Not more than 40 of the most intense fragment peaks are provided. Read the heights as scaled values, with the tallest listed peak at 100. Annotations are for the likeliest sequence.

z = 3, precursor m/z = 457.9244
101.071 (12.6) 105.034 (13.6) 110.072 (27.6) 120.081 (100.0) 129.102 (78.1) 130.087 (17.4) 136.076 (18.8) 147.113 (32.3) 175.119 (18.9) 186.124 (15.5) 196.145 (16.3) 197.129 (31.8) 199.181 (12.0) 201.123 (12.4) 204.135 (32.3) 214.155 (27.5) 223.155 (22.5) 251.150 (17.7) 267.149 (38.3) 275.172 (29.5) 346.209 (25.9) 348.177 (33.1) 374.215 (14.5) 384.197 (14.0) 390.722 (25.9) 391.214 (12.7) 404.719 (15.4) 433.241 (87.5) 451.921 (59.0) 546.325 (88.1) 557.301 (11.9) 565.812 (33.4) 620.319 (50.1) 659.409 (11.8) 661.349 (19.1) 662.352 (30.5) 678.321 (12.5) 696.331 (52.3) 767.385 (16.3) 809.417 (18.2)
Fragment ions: a1 (101.07) | y1-H2O (129.10) | y1-NH3 (130.09) | y1 (147.11) | y2-H2O (186.12) | internal IS (201.12) | y2 (204.14) | a2 (214.16) | y3 (275.17) | y4 (346.21) | b7-H2O 2+ (348.18) | b8-H2O 2+ (404.72) | y5 (433.24) | precursor-H2O 3+ (451.92) | y6 (546.33) | y12-NH3 2+ (557.30) | y12 2+ (565.81) | y7 (659.41) | b7-NH3 (696.33) | b8-NH3 (809.42)
Candidates, best first: {"QLGGKNDIISAAGK": 0.99}
PTMs: none
Precursor error: -0.3 ppm
Intensity explained: 58%
Backbone bonds with an ion: 8 of 13

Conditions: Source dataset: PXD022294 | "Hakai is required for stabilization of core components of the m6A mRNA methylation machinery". Sample origin: Drosophila melanogaster. The protease used was trypsin. Which instrument and fragmentation? Q Exactive Plus and HCD.